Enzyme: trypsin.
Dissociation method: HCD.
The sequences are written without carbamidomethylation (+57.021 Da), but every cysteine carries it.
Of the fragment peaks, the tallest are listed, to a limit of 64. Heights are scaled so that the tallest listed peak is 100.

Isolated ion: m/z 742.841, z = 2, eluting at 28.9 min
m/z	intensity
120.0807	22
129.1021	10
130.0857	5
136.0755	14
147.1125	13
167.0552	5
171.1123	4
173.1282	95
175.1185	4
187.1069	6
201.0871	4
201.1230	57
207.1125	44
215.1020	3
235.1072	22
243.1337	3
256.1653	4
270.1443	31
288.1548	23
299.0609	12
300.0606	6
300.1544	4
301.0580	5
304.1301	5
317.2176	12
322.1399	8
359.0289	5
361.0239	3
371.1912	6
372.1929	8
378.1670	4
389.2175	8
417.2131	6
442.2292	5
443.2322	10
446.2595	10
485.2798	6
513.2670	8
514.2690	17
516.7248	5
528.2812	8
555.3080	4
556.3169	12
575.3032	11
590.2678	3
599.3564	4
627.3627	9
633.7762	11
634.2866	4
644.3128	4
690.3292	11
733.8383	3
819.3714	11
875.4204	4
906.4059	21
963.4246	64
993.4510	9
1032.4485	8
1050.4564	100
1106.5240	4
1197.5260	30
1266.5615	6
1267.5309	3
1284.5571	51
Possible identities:
- SLSFSGSEDEEGIK: high
Modified residues: none | Molecular formula: C62H97N15O27 | Calculated mass: 1483.6678 Da | Bonds covered: 11 of 13 | Measured neutral mass: 1483.667 Da | Residues whose order the peaks leave open: S1-L2, G12-I13
Ions assigned:
  120.0807 imm F
  129.1021 y1-H2O
  130.0857 y1-NH3
  147.1125 y1
  171.1123 internal-GI
  173.1282 a2
  201.1230 b2
  207.1125 internal-SF-CO
  235.1072 internal-SF
  270.1443 b3-H2O
  288.1548 b3
  300.1544 internal-EGI
  304.1301 internal-SFS-H2O
  317.2176 y3
  322.1399 internal-SFS
  417.2131 b4-H2O
  446.2595 y4
  516.7248 y10-H2O²⁺
  575.3032 y5
  633.7762 y12-H2O²⁺
  690.3292 y6
  733.8383 prec-H2O²⁺
  819.3714 y7
  906.4059 y8
  963.4246 y9
  1032.4485 y10-H2O
  1050.4564 y10
  1197.5260 y11
  1267.5309 y12-NH3
  1284.5571 y12